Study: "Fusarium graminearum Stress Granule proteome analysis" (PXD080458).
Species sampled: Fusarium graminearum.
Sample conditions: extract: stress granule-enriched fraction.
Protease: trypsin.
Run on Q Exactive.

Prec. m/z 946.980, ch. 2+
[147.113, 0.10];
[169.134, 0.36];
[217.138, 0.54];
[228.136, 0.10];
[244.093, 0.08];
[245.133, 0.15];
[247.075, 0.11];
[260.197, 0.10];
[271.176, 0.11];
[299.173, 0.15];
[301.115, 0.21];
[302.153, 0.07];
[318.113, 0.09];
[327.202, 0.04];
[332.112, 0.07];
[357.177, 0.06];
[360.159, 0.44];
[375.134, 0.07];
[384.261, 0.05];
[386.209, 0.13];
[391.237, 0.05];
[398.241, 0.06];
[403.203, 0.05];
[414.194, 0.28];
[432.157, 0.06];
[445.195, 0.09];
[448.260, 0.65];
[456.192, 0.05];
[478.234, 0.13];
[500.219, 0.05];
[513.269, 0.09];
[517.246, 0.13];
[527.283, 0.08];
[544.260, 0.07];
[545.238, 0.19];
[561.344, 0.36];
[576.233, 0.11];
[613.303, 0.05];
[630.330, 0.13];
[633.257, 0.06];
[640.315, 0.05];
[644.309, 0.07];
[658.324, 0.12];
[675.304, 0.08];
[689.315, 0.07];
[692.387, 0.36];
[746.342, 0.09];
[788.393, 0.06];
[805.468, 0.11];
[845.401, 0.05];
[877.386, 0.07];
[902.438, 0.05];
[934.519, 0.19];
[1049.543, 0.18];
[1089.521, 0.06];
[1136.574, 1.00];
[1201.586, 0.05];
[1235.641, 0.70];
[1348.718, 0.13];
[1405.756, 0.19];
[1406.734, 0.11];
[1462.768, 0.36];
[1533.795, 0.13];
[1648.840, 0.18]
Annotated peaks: y1 (147.113), y2 (260.197), y3 (391.237), y4 (448.260), y5 (561.344), y6 (692.387), y7 (805.468), y8 (934.519), y9 (1049.543), y10 (1136.574), y11 (1235.641), y12 (1348.718), y13 (1405.756), y14 (1462.768), y15 (1533.795), y16 (1648.840), b2 (245.133), b3 (360.159), b6 (545.238), b7 (658.324), b12 (1201.586), b7-18 (640.315), a2 (217.138), a6 (517.246), a7 (630.330), GGL internal (228.136), DAG internal (244.093), MD internal (247.075), AGGL internal (299.173), DAGG internal (301.115), MIG internal (302.153), MDA internal (318.113), GGLV internal (327.202), SDE internal (332.112), MDAG internal (375.134), SDEI internal (445.195)
Rank 1: IMDAGGLVSDEIMIGMIK
Confidence in the match: 99%
Modified residues: none | Molecular formula: C81H141N19O26S3 | Matched intensity: 75% | Bonds covered: 16 of 17 | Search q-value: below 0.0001 | Taxon: Gibberella zeae | Residues the ladder does not order: I1-M2